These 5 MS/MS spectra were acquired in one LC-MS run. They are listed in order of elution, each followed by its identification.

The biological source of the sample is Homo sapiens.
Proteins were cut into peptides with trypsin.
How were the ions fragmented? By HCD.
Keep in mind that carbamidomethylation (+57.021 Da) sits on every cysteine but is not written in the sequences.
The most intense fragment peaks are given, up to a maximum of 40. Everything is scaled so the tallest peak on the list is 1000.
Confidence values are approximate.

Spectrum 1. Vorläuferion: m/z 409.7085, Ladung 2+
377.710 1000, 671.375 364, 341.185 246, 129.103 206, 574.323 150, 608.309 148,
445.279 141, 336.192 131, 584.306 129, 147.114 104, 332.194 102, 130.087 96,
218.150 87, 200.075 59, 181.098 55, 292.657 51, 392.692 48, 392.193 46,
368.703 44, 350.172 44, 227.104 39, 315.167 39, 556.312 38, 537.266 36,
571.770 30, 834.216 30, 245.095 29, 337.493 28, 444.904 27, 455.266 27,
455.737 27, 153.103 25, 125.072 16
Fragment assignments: y1-18 = 129.103, y1-17 = 130.087, y1 = 147.114, b2-64 = 181.098, y2 = 218.150, b2 = 245.095, y3-17 = 315.167, y3 = 332.194, y6^2 = 336.192, precursor-64^2 = 377.710, y4 = 445.279, b5-64 = 537.266, y5-18 = 556.312, y5 = 574.323, b6-64 = 608.309, y6 = 671.375
Candidates:
1. M(+15.99)PEINAK (prob. 0.99)
Protein match: Homocysteine-responsive endoplasmic reticulum-resident ubiquitin-like domain member 1 protein (HERPUD1, Q15011)

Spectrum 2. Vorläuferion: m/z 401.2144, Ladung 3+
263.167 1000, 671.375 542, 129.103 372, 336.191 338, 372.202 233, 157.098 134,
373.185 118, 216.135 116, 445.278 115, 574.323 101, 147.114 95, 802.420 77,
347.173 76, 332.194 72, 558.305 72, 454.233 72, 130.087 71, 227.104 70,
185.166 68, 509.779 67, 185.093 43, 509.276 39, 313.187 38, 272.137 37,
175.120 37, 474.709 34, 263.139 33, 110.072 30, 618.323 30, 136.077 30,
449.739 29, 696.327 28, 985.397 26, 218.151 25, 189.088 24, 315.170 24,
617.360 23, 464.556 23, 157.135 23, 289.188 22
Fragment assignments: y1-18 = 129.103, y1-17 = 130.087, y1 = 147.114, a2 = 157.098, b2 = 185.093, y2 = 218.151, PSK internal = 313.187, y3-17 = 315.170, y3 = 332.194, y6^2 = 336.191, SKM internal = 347.173, y10^3 = 372.202, y4 = 445.278, PEIN internal = 454.233, y9^2 = 509.276, y5 = 574.323, y6 = 671.375, y7 = 802.420
Candidates:
1. SPSKMPEINAK (prob. 0.99)
Protein match: Homocysteine-responsive endoplasmic reticulum-resident ubiquitin-like domain member 1 protein (HERPUD1, Q15011)

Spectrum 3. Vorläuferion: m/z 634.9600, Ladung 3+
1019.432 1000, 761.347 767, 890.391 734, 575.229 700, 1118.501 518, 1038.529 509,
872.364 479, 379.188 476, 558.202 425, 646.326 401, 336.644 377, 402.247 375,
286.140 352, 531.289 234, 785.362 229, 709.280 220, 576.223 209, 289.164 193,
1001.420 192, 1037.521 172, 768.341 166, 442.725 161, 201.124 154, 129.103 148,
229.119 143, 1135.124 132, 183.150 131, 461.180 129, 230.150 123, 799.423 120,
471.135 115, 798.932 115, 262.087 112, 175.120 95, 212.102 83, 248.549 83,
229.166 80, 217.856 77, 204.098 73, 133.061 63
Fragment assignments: y1 = 175.120, VE-28 internal = 201.124, VE internal = 229.119, b2 = 262.087, y2 = 289.164, y3 = 402.247, b4 = 461.180, y4 = 531.289, b6-17 = 558.202, b6 = 575.229, y5 = 646.326, y6 = 761.347, b8-17 = 768.341, b8 = 785.362, y7 = 890.391, y8-18 = 1001.420, y8 = 1019.432, y9 = 1118.501
Candidates:
1. M(+15.99)NAQGGPIVEEDDEINR (prob. 0.99)
Protein match: Homocysteine-responsive endoplasmic reticulum-resident ubiquitin-like domain member 1 protein (HERPUD1, Q15011)

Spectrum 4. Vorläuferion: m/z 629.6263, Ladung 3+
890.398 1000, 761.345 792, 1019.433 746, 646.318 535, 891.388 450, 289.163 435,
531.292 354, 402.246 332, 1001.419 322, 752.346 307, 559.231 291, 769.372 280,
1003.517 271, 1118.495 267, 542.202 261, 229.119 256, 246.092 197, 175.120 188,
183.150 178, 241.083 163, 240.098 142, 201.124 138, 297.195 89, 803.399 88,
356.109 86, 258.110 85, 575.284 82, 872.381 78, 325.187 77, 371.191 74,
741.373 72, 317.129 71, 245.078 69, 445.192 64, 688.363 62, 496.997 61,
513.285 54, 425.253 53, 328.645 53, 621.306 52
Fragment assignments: y1 = 175.120, VE-28 internal = 201.124, VE internal = 229.119, ED internal = 245.078, b2 = 246.092, y2 = 289.163, b3 = 317.129, GGPI internal = 325.187, y3 = 402.246, b4 = 445.192, y4-18 = 513.285, y4 = 531.292, b6-17 = 542.202, b6 = 559.231, y5 = 646.318, a8 = 741.373, b8-17 = 752.346, y6 = 761.345, b8 = 769.372, y7-18 = 872.381, y7 = 890.398, y8-18 = 1001.419, y8 = 1019.433, y9 = 1118.495
Candidates:
1. MNAQGGPIVEEDDEINR (prob. 0.99)
Protein match: Homocysteine-responsive endoplasmic reticulum-resident ubiquitin-like domain member 1 protein (HERPUD1, Q15011)

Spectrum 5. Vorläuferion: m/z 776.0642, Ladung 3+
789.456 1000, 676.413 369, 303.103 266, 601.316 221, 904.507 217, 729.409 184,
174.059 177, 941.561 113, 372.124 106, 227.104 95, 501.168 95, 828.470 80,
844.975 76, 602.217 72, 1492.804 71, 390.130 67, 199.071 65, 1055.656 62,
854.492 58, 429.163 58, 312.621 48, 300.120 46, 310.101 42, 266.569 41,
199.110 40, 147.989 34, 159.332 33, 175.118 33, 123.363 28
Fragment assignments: b1 = 174.059, y1 = 175.118, EP-28 internal = 199.110, EP internal = 227.104, b2 = 303.103, b3-18 = 372.124, b3 = 390.130, b4-18 = 501.168, y5 = 601.316, b5-18 = 602.217, y12^2 = 676.413, y6 = 729.409, y14^2 = 789.456, y7 = 828.470, y15-18^2 = 844.975, y16^2 = 904.507, y8 = 941.561
Candidates:
1. (+42.01)-MESETEPEPVTLLVKSPNQR (prob. 0.99)
Protein match: Homocysteine-responsive endoplasmic reticulum-resident ubiquitin-like domain member 1 protein (HERPUD1, Q15011)